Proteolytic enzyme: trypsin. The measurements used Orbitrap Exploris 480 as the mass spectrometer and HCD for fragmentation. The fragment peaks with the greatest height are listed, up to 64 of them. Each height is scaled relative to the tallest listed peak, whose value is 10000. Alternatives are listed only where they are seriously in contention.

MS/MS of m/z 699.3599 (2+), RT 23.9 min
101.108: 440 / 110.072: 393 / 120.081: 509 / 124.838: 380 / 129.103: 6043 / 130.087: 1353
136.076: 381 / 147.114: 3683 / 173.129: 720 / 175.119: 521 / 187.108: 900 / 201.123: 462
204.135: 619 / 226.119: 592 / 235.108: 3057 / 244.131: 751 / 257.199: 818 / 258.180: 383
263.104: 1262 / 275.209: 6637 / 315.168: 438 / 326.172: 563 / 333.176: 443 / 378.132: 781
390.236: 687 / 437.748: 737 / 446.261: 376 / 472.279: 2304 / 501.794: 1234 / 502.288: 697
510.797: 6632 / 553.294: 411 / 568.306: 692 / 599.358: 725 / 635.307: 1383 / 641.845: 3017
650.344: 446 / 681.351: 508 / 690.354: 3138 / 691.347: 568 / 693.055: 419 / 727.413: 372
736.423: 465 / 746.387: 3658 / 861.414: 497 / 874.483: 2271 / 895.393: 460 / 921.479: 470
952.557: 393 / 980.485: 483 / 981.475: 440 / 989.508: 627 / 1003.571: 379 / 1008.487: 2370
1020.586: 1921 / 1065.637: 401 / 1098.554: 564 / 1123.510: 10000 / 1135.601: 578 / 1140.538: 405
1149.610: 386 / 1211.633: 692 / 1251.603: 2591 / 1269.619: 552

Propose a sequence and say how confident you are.
#1 DFDPTRYIDKK - 99%

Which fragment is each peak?
101.108,immonium K
120.081,immonium F
129.103,y1-18
130.087,y1-17
136.076,immonium Y
147.114,y1
235.108,a2
244.131,DK internal
257.199,y2-18
258.180,y2-17
263.104,b2
275.209,y2
378.132,b3
390.236,y3
501.794,y8-18^2
502.288,y8-17^2
510.797,y8^2
568.306,y9^2
641.845,y10^2
690.354,prec-18^2
746.387,PTRYID internal
895.393,b7
980.485,a8
1003.571,y8-17
1008.487,b8
1020.586,y8
1123.510,b9
1251.603,b10

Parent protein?
3-oxoacyl-[acyl-carrier-protein] synthase 2 (SAMN02745219_01232, A0A1M6EKQ5, Desulfofundulus thermosubterraneus), residues 55 to 65.